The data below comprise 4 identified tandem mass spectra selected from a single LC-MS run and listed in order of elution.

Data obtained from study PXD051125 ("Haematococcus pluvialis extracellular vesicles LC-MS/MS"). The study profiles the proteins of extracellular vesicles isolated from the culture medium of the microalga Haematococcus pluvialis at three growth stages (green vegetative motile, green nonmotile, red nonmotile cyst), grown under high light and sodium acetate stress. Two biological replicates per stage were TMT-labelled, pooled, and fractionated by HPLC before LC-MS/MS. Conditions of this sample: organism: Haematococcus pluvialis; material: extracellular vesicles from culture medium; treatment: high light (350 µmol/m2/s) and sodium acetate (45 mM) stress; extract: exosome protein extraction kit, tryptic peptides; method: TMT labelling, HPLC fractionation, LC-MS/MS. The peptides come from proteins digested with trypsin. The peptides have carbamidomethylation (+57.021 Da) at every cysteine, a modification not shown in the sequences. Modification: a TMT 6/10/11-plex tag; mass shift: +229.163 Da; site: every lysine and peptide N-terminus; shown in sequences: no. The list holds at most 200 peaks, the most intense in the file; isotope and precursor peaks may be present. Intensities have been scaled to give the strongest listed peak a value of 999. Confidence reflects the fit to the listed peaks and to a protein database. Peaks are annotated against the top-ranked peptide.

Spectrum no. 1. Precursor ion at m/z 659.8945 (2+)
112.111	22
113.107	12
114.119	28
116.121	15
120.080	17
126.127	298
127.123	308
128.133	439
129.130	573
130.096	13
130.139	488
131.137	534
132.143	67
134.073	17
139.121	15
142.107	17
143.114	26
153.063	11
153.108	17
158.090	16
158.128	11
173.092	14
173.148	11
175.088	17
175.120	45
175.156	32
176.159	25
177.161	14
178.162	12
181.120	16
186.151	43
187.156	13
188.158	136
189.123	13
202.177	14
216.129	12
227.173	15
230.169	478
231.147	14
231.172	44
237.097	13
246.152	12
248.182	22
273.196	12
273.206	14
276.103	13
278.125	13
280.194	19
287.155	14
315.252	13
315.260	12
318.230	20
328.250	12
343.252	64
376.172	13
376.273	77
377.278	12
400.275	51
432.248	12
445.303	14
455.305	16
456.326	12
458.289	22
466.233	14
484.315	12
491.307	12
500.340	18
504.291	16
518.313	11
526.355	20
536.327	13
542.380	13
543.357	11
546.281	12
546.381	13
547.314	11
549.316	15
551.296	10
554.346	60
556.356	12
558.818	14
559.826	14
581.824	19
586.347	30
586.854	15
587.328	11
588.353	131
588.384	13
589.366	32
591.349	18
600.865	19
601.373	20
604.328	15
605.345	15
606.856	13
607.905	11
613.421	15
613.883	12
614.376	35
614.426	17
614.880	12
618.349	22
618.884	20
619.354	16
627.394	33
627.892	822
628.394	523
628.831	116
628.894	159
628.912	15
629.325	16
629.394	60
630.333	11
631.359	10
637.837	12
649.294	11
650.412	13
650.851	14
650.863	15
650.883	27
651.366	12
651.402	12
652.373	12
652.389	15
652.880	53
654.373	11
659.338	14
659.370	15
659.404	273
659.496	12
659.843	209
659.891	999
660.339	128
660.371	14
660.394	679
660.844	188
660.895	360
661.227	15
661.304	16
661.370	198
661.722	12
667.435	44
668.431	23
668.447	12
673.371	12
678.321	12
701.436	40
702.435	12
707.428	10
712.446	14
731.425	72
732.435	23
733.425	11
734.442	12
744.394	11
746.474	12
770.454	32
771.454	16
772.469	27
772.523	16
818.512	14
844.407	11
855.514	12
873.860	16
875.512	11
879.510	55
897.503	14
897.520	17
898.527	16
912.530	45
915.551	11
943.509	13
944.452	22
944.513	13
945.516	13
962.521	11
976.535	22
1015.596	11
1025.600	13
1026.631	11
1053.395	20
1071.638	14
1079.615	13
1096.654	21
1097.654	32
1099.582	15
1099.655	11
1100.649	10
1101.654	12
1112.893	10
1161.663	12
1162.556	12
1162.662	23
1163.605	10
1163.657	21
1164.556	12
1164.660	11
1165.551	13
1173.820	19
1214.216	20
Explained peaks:
376.273 → y1
491.307 → y2
588.353 → y3
701.436 → y4
772.469 → y5
976.535 → y7
343.252 → b1
400.275 → b2
547.314 → b3
618.349 → b4
731.425 → b5
943.509 → b7
855.514 → y6-CH4SO
912.530 → y7-CH4SO
554.346 → b4-CH4SO
667.435 → b5-CH4SO
879.510 → b7-CH4SO
315.260 → a1
627.892 → prec-CH4SO^2
650.883 → prec-H2O^2
659.891 → prec^2
230.169 → cleaved tag
126.127 → reporter ion
127.123 → reporter ion
128.133 → reporter ion
129.130 → reporter ion
130.139 → reporter ion
131.137 → reporter ion
231.172 → cleaved tag 13C
377.278 → y1 13C
619.354 → b4 13C
628.394 → prec-CH4SO^2 13C
628.894 → prec-CH4SO^2 13C2
629.394 → prec-CH4SO^2 13C3
660.394 → prec^2 13C
660.895 → prec^2 13C2
702.435 → y4 13C
732.435 → b5 13C
944.513 → b7 13C
945.516 → b7 13C2
Proposed peptides:
1) LGM[Oxidation]AIPDK | probable, 90%

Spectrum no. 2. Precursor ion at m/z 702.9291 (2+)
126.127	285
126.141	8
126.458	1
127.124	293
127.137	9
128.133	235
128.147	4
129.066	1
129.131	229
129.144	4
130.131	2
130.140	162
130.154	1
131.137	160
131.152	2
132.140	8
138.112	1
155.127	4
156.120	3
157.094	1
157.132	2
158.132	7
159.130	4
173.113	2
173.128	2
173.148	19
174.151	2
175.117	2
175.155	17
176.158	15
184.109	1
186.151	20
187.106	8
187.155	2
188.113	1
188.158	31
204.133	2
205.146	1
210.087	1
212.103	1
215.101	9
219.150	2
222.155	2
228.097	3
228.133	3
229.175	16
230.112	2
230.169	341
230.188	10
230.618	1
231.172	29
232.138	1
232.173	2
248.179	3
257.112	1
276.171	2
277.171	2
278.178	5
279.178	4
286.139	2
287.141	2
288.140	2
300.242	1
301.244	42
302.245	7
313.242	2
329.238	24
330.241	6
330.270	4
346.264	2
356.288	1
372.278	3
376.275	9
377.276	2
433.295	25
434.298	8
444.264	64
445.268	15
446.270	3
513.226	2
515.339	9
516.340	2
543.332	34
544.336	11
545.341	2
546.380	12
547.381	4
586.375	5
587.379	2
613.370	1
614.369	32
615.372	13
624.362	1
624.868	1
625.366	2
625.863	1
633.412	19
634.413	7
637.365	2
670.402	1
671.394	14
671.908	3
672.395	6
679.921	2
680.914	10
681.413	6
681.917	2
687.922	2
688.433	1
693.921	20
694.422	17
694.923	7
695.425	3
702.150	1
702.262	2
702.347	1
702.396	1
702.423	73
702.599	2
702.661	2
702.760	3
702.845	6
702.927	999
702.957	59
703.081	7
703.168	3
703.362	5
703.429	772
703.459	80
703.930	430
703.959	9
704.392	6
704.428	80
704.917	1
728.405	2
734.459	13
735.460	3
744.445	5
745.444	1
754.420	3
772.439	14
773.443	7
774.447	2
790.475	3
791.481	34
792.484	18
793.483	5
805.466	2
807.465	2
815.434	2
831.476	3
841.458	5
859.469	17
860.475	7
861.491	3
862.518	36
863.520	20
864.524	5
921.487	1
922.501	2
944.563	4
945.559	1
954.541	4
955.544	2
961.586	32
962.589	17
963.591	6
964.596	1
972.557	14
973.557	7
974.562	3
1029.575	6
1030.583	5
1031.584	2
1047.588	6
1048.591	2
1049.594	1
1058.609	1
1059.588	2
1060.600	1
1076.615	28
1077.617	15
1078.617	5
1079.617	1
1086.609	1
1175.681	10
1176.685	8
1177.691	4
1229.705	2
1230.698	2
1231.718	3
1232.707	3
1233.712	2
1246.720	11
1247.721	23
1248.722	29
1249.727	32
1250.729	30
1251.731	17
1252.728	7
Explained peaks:
376.275 → y1
433.295 → y2
546.380 → y3
633.412 → y4
734.459 → y5
791.481 → y6
862.518 → y7
961.586 → y8
1076.615 → y9
329.238 → b1
444.264 → b2
543.332 → b3
614.369 → b4
671.394 → b5
772.439 → b6
859.469 → b7
972.557 → b8
1029.575 → b9
944.563 → y8-NH3
1058.609 → y9-H2O
1059.588 → y9-NH3
841.458 → b7-H2O
954.541 → b8-H2O
301.244 → a1
515.339 → a3
586.375 → a4
744.445 → a6
831.476 → a7
693.921 → prec-H2O^2
702.927 → prec^2
129.066 → AG internal
187.106 → DV-CO internal
212.103 → AGT-H2O internal
215.101 → DV internal
228.133 → VAG internal
230.112 → AGT internal
286.139 → DVA internal
230.169 → cleaved tag
126.127 → reporter ion
127.124 → reporter ion
127.137 → reporter ion
128.133 → reporter ion
129.131 → reporter ion
129.144 → reporter ion
130.131 → reporter ion
130.140 → reporter ion
131.137 → reporter ion
131.152 → reporter ion
132.140 → reporter ion 13C
231.172 → cleaved tag 13C
232.173 → cleaved tag 13C2
302.245 → a1 13C
330.241 → b1 13C
377.276 → y1 13C
434.298 → y2 13C
445.268 → b2 13C
446.270 → b2 13C2
516.340 → a3 13C
544.336 → b3 13C
545.341 → b3 13C2
547.381 → y3 13C
587.379 → a4 13C
615.372 → b4 13C
634.413 → y4 13C
672.395 → b5 13C
694.422 → prec-H2O^2 13C
694.923 → prec-H2O^2 13C2
695.425 → prec-H2O^2 13C3
735.460 → y5 13C
745.444 → a6 13C
773.443 → b6 13C
774.447 → b6 13C2
792.484 → y6 13C
793.483 → y6 13C2
860.475 → b7 13C
863.520 → y7 13C
864.524 → y7 13C2
945.559 → y8-NH3 13C
955.544 → b8-H2O 13C
962.589 → y8 13C
963.591 → y8 13C2
964.596 → y8 13C3
973.557 → b8 13C
974.562 → b8 13C2
1030.583 → b9 13C
1031.584 → b9 13C2
1060.600 → y9-NH3 13C
1077.617 → y9 13C
1078.617 → y9 13C2
1079.617 → y9 13C3
Proposed peptides:
1) VDVAGTSIGK | secure, 99%

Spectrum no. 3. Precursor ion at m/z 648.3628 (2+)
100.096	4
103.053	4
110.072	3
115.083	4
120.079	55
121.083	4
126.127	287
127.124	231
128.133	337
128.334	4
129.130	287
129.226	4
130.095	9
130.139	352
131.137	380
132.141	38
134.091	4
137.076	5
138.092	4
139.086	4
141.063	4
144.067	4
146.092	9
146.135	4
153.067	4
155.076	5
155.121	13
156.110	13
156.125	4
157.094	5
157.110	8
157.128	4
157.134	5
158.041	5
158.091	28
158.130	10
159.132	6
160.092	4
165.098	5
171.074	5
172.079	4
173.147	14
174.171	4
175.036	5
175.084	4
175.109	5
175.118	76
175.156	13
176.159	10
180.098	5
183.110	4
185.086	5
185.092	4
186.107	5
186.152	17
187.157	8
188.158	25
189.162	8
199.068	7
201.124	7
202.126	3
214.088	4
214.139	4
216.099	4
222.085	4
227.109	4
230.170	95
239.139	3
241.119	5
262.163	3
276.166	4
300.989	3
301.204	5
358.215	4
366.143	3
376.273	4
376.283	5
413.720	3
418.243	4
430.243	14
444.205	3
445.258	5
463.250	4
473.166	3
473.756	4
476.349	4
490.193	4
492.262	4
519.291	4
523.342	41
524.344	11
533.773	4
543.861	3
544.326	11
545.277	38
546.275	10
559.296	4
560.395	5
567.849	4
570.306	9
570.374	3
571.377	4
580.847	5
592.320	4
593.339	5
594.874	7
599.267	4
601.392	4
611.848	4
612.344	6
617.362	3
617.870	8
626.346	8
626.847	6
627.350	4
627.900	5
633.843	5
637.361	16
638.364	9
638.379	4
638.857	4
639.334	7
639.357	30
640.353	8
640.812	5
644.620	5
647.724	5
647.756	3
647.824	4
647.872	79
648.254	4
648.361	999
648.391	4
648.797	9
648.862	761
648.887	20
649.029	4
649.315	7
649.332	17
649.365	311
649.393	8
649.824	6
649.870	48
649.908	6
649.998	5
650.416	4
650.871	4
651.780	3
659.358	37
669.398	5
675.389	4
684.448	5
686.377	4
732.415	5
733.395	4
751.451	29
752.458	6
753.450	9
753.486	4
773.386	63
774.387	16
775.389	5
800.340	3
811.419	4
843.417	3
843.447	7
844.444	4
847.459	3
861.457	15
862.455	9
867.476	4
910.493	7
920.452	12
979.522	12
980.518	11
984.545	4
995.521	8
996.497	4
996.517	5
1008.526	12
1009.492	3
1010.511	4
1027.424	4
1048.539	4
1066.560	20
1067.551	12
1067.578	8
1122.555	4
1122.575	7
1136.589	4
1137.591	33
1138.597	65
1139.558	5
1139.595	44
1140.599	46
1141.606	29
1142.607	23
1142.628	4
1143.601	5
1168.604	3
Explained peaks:
376.273 → y1
523.342 → y2
751.451 → y4
995.521 → y6
301.204 → b1
545.277 → b3
773.386 → b5
920.452 → b6
640.353 → b4-H2O
639.357 → prec-H2O^2
648.361 → prec^2
120.079 → imm. F
230.170 → cleaved tag
126.127 → reporter ion
127.124 → reporter ion
128.133 → reporter ion
129.130 → reporter ion
130.139 → reporter ion
131.137 → reporter ion
121.083 → imm. F 13C
132.141 → reporter ion 13C
524.344 → y2 13C
648.862 → prec^2 13C
752.458 → y4 13C
774.387 → b5 13C
775.389 → b5 13C2
996.517 → y6 13C
Proposed peptides:
1) AEDIDFK | probable, 85%

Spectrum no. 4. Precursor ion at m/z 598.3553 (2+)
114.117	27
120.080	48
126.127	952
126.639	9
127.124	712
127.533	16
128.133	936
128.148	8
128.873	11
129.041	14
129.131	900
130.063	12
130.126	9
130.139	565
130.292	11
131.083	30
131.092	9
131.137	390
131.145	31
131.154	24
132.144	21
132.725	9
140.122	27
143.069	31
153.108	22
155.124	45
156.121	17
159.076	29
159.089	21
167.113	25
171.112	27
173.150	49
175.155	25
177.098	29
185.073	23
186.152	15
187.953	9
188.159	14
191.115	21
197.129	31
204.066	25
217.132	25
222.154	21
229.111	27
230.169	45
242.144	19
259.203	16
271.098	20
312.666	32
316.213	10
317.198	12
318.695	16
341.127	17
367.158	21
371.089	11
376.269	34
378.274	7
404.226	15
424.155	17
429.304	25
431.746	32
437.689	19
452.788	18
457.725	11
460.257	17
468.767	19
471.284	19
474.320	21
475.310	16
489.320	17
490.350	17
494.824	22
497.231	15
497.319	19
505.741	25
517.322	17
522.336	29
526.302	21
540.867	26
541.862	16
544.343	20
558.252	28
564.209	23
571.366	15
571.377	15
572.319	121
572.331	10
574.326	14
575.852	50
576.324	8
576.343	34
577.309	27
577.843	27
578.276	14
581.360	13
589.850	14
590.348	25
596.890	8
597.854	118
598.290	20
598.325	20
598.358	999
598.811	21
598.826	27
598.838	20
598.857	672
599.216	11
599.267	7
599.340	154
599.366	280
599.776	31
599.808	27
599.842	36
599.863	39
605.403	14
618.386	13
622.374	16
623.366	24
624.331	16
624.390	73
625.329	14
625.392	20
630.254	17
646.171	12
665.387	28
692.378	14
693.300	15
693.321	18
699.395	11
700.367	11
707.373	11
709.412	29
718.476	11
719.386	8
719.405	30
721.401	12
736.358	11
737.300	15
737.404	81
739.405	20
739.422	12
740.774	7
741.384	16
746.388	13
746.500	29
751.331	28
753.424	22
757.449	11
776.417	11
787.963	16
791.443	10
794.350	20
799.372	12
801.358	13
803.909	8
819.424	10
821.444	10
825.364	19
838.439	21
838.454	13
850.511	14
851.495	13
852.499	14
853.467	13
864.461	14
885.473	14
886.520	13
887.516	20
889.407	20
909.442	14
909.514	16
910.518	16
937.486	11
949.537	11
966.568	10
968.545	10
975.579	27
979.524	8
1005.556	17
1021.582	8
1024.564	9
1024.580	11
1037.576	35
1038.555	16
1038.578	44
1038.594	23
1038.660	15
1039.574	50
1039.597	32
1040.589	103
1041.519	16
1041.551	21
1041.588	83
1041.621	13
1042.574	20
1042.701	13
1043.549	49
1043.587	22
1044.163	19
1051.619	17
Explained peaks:
376.269 → y1
624.390 → y3
739.405 → y4
852.499 → y5
909.514 → y6
572.319 → b4
719.405 → b5
721.401 → y4-H2O
316.213 → a2
429.304 → a3
120.080 → imm. F
230.169 → cleaved tag
126.127 → reporter ion
127.124 → reporter ion
128.133 → reporter ion
129.131 → reporter ion
130.139 → reporter ion
131.137 → reporter ion
131.145 → reporter ion
625.392 → y3 13C
910.518 → y6 13C
Proposed peptides:
1) GGLDFTK | probable, 90%